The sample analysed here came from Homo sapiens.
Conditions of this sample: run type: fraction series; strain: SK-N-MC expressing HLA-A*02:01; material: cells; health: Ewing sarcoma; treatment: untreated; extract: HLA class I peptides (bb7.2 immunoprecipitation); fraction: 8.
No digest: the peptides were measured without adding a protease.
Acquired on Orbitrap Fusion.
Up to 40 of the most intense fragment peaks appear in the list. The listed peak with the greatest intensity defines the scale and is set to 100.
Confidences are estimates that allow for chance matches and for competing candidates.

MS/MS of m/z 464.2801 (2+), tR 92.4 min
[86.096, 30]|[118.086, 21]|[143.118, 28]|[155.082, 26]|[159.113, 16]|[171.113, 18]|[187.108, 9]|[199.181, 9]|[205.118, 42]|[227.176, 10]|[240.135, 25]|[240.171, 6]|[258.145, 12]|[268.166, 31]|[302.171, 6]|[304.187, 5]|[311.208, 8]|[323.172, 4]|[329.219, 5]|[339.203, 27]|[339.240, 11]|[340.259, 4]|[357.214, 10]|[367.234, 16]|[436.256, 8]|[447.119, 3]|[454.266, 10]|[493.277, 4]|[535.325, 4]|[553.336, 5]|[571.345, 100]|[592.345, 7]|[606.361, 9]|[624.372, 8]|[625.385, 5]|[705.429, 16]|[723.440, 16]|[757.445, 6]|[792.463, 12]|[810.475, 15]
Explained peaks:
118.086,y1
205.118,y2
304.187,y3
571.345,y6
757.445,y8
171.113,b2
258.145,b3
357.214,b4
454.266,b5
624.372,b7
723.440,b8
810.475,b9
187.108,y2-H2O
553.336,y6-H2O
240.135,b3-H2O
339.203,b4-H2O
436.256,b5-H2O
493.277,b6-H2O
606.361,b7-H2O
705.429,b8-H2O
792.463,b9-H2O
143.118,a2
329.219,a4
155.082,int PG
268.166,int PGL
367.234,int VPGL
86.096,immonium L/I
Best candidate: GLSVPGLVSV
Match confidence: 99%
Molecular formula: C42H74N10O13; Precursor error: +2.1 ppm; Intensity explained: 85%; Bonds covered: 7 of 9; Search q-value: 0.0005; Taxon: Homo sapiens; Residues the ladder does not order: G1-L2, G6-L7